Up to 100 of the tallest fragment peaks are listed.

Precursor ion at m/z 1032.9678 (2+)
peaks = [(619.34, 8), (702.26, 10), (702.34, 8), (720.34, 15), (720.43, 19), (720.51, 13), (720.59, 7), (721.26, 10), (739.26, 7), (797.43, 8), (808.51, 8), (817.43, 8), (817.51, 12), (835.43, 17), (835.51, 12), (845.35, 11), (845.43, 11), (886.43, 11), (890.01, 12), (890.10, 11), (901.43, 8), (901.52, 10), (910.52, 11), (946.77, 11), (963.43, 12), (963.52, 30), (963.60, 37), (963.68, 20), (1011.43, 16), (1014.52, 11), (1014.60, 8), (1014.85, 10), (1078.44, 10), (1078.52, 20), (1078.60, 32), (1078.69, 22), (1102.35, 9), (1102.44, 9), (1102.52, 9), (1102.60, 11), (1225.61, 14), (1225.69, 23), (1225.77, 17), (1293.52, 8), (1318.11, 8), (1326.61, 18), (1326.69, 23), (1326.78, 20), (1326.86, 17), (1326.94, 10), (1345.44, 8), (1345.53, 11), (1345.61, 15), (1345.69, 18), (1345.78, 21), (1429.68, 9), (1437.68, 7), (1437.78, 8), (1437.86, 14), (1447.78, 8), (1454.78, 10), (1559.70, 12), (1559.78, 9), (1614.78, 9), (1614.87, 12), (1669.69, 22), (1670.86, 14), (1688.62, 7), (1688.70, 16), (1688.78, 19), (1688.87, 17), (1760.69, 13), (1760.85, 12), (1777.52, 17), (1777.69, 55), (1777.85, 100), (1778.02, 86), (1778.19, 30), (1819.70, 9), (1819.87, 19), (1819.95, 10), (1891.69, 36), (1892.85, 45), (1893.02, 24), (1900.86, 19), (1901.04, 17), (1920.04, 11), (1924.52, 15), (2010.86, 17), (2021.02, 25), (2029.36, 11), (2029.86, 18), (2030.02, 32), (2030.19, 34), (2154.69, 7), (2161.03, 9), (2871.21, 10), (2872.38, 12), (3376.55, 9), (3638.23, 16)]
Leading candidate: TADYC[+57.0215]QTFDKDTLEMVK - very high
PTMs: carbamidomethylation on C5
Calculated mass: 2063.9180 Da
Precursor error: +1.5 ppm
Protein match: Glycerol kinase (glpK, Q6MTY7)
Stretches of unproven order: T1-A2, V16-K17
Peak annotations: y5 at 619.34, y6-H2O at 702.34, y6 at 720.43, b6 at 739.26, y7-H2O at 817.51, y7 at 835.43, b15 2+ at 910.52, y8 at 963.60, y9 at 1078.60, b9 at 1102.60, y10 at 1225.69, y11 at 1326.69, b11 at 1345.78, b12-NH3 at 1429.68, y12-NH3 at 1437.86, y12 at 1454.78, b13 at 1559.70, y13 at 1614.87, b14 at 1688.78, y14-NH3 at 1760.85, y14 at 1777.85, b15 at 1819.87, y15 at 1893.02, b16-H2O at 1900.86

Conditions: Organisms in this study: Mycoplasmoides genitalium G37 and Mycoplasma mycoides subsp. capri str. GM12. The study tests whether the surface protein hexosylation system, which uses hexoses cleaved from exogenous oligosaccharides, is conserved in minimal-genome mycoplasmas, including the synthetic minimal bacterium JCVI-Syn3A. Membrane-enriched proteins were digested and analysed by LC-MS/MS to find hexosylated peptides and sites. Sample details: strain: JCVI-Syn3A; material: membrane-enriched cell fraction; genotype: synthetic minimal genome; medium: SP4 medium with 3 mg/mL maltose; time: stationary phase; extract: trypsin/Lys-C digest, C18 cleanup. Enzyme: trypsin. The mass spectrometer was LTQ Orbitrap Velos Pro. MS2 resolution: low (0.5 m/z tolerance).